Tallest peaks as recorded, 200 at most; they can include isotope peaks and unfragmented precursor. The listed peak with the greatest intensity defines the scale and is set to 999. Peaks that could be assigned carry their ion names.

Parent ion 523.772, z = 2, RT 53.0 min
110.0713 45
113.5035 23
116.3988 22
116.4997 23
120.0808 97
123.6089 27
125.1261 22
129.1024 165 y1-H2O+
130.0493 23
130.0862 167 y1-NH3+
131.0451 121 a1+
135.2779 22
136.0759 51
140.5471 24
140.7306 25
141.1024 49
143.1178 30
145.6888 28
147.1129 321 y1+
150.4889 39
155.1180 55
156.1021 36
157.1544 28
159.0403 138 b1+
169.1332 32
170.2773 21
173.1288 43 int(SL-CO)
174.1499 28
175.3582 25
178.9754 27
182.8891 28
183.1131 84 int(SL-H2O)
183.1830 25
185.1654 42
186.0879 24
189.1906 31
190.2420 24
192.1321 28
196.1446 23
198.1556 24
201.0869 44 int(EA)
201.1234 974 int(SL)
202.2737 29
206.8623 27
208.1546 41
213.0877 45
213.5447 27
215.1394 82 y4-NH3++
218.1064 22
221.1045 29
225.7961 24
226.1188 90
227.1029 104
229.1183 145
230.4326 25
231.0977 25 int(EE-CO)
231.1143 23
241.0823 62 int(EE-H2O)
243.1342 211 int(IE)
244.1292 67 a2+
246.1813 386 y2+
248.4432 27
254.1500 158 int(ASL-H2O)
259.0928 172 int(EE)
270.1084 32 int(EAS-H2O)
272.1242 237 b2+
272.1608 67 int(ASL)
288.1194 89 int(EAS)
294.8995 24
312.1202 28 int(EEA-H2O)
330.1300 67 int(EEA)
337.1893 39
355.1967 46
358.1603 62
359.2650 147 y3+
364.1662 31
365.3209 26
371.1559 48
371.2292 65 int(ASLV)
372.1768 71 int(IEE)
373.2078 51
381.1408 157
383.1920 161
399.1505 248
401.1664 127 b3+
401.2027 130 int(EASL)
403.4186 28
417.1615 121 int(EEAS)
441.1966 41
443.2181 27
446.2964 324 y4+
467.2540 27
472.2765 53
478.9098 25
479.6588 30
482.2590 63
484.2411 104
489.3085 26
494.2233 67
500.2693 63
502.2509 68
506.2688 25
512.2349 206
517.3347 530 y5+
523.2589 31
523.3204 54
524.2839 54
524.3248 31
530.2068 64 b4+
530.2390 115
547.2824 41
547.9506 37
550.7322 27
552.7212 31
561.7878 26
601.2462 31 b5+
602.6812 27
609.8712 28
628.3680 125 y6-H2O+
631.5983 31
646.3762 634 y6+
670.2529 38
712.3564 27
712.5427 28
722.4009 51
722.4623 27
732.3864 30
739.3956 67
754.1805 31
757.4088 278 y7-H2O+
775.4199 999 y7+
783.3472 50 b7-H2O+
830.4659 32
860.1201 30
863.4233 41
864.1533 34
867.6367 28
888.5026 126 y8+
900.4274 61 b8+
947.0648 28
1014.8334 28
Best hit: (carb)-DIEEASLVK
Assignment confidence: firm, 99%
Other contenders: -
Formula: C44H75N11O18
Calculated monoisotopic mass: 1045.5292 Da
Share of listed intensity explained: 63%
Protein match: Neurofilament medium polypeptide (NEFM, P07197)
Residues: 209-217
Precursor neutral mass: 1045.529 Da
Order not shown by the fragments: none

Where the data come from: Derived from Homo sapiens. Sample details: clinical group: histologically normal; time: adult; material: spinal cord; extract: basic reversed-phase peptide fractionation; method: basic reversed-phase fractionation, LTQ Orbitrap Elite; fraction: 16. The protease here was trypsin. Acquired with HCD fragmentation.